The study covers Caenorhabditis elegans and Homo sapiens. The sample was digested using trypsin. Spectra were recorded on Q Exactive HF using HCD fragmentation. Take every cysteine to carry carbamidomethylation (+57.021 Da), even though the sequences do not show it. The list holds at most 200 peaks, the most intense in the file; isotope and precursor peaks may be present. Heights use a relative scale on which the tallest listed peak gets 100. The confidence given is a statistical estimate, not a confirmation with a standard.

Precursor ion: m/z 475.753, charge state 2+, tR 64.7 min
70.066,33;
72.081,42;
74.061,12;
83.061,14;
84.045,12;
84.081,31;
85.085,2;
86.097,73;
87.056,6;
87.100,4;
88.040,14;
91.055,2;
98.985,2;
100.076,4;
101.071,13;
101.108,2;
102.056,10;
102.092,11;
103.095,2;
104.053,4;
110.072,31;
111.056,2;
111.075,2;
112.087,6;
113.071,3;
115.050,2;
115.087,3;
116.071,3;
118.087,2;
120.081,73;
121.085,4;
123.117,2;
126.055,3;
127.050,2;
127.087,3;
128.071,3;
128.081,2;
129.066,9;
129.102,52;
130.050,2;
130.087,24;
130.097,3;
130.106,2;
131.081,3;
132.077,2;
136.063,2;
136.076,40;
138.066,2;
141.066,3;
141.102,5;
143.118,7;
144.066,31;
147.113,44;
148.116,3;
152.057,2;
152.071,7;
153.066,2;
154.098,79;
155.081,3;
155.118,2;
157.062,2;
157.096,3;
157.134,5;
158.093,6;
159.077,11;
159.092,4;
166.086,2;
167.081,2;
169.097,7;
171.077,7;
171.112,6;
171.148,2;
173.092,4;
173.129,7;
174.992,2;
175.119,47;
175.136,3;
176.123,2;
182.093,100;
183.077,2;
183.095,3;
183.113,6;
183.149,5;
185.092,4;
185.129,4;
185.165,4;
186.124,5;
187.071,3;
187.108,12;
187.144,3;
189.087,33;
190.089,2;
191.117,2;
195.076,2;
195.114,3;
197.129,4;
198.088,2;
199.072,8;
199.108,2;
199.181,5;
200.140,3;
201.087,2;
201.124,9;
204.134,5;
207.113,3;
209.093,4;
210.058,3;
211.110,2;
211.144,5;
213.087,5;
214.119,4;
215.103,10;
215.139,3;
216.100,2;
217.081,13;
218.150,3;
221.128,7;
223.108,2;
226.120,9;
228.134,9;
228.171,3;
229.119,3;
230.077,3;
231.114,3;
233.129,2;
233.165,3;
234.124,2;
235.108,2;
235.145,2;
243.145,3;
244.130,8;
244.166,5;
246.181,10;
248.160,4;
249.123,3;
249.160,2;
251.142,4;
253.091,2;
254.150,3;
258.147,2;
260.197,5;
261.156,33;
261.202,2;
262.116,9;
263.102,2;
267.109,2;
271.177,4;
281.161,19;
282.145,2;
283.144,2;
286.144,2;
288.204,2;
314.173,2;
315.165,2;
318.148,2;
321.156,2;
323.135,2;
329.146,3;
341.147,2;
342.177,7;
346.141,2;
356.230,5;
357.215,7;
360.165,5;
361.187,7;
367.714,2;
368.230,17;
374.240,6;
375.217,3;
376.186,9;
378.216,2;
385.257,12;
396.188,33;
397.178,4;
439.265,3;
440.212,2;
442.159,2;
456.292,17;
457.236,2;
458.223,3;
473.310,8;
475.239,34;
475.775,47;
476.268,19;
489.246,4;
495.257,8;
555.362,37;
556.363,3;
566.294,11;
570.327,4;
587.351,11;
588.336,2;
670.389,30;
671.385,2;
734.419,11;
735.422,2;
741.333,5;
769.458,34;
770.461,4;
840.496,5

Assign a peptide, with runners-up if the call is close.
DTFNVQVK (99%)

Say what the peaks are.
imm V (72.08) | imm T (74.06) | imm Q-NH3 (84.05) | imm K-NH3 (84.08) | imm K-NH3+i (85.09) | imm N (87.06) | a1 (88.04) | imm Q (101.07) | imm K (101.11) | imm F (120.08) | imm F+i (121.09) | y1-H2O (129.10) | y1-NH3 (130.09) | y1 (147.11) | y1+i (148.12) | a2 (189.09) | a2+i (190.09) | b2-H2O (199.07) | b2 (217.08) | y2-H2O (228.17) | y2 (246.18) | int(NVQ) (342.18) | b3-H2O (346.14) | y3-H2O (356.23) | y3-NH3 (357.22) | int(FNV) (361.19) | y6²⁺ (367.71) | y3 (374.24) | y4 (473.31) | int(FNVQ) (489.25) | y5-NH3 (570.33) | y5 (587.35) | y6 (734.42) | y6+i (735.42)

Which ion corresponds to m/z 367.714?
The signal at m/z 367.714 is annotated y6²⁺: the last 6 residues (FNVQVK), charge 2+.

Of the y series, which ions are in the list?
y1, y2, y3, y4, y5 and y6.

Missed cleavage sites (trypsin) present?
The peptide contains none.

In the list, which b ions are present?
b2.